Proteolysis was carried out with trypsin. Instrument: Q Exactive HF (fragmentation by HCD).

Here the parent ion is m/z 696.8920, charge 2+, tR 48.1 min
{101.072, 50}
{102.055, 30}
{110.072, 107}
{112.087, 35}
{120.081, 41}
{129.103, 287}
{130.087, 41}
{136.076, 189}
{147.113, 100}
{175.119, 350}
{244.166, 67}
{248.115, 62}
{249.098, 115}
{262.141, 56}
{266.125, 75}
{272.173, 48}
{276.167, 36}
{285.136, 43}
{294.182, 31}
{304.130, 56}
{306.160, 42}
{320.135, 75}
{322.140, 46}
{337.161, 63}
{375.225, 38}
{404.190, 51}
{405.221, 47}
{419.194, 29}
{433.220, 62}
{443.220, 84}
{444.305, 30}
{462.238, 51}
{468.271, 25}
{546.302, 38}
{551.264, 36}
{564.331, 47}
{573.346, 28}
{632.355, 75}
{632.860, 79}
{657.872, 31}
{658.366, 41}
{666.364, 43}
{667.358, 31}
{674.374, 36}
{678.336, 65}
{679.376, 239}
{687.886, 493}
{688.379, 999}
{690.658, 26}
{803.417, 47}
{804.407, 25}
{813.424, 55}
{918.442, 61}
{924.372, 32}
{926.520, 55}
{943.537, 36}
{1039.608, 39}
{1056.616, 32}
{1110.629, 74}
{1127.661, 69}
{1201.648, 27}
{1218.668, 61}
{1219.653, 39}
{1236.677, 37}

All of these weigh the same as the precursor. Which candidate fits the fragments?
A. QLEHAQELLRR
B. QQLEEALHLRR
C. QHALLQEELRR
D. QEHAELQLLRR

C
The b and y ions that match come to 4 for A, 4 for B, 11 for C and 4 for D.

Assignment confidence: 99%
Interpreted peaks:
- y1, 175.119
- y3, 444.305
- y4, 573.346
- y7, 943.537
- y8, 1056.616
- y9, 1127.661
- y9(2+), 564.331
- y10(2+), 632.860
- b2, 266.125
- b3, 337.161
- b10, 1218.668
- y6-17, 813.424
- y9-17, 1110.629
- b2-18, 248.115
- b2-17, 249.098
- b3-17, 320.135
- b4-17, 433.220
- b5-17, 546.302
- a1, 101.072
- precursor-18(2+), 687.886
- precursor-17(2+), 688.379
- imm. E, 102.055
- imm. H, 110.072
- imm. R-17, 112.087